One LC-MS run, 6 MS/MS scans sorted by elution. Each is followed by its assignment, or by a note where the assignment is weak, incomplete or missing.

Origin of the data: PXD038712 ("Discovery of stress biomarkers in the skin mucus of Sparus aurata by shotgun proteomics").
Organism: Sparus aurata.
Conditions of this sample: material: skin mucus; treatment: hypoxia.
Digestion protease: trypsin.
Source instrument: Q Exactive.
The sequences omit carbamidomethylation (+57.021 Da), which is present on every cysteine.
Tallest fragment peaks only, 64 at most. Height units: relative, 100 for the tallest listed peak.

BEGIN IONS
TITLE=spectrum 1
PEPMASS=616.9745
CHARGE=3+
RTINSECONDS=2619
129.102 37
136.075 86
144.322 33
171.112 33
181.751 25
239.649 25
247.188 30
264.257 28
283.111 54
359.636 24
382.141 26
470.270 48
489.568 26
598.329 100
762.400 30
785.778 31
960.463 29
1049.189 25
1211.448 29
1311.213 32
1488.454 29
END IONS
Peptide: VRVDQYQGADAAGLEEK, 60%
Peak annotations: 129.10 y1-H2O+; 136.08 imm. Y; 470.27 b4+; 598.33 b5+; 960.46 y10+

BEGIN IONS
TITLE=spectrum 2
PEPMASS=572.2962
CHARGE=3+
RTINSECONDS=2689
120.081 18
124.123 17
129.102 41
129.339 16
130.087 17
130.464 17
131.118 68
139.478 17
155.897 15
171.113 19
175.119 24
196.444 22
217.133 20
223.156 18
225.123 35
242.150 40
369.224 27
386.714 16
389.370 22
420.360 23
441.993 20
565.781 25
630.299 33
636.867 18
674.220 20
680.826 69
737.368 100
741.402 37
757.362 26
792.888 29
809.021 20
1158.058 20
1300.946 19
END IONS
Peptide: LQLTEENLDRAQER, 90%
Peak annotations: 175.12 y1+; 225.12 b2-NH3+; 242.15 b2+; 565.78 y9++; 630.30 y10++; 680.83 y11++; 737.37 y12++; 757.36 y6-NH3+; 792.89 y13-NH3++

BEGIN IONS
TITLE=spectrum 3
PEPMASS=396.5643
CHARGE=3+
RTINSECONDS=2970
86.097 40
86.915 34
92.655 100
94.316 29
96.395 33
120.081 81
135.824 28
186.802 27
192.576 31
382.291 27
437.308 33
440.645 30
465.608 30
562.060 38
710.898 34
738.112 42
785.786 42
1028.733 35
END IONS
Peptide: LLLPNEAVYR, 60%
Peak annotations: 86.10 imm. L/I; 437.31 b4+

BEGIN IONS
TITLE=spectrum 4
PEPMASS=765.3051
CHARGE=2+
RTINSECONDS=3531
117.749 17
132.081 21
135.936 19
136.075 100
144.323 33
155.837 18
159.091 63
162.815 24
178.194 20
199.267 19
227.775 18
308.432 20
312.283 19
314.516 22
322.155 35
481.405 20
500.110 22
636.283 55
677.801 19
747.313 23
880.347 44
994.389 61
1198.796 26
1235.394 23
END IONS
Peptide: GEYWNDEPCTMK, 90%
Peak annotations: 136.08 imm. Y; 159.09 imm. W; 636.28 y5+; 747.31 y6-H2O+; 880.35 y7+; 994.39 y8+

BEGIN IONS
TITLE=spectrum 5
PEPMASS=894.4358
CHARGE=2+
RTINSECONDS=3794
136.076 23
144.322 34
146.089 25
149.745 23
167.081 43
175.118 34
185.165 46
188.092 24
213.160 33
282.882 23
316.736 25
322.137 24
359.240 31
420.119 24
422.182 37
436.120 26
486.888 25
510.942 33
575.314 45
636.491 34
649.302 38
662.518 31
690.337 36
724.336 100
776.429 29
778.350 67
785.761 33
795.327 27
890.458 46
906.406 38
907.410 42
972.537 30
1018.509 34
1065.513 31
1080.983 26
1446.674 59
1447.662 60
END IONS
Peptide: LVEPSENLQENICSR, 99%
Peak annotations: 175.12 y1+; 185.17 a2+; 213.16 b2+; 422.18 y3+; 649.30 y5+; 778.35 y6+; 906.41 y7+; 907.41 y7+ 13C; 1446.67 y12+

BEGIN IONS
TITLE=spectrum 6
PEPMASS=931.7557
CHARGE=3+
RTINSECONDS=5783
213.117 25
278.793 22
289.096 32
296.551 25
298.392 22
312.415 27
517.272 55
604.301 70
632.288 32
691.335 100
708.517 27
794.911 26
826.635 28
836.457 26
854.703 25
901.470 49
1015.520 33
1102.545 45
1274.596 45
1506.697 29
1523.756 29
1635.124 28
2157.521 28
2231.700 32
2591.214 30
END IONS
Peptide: MLCAGVLSGGVDACQGDSGGPLSSPSGTR, 90%
Peak annotations: 289.10 CQ internal; 517.27 y5+; 604.30 y6+; 632.29 b6+; 691.34 y7+; 901.47 y9+; 1015.52 y11+; 1102.55 y12+; 1274.60 y14+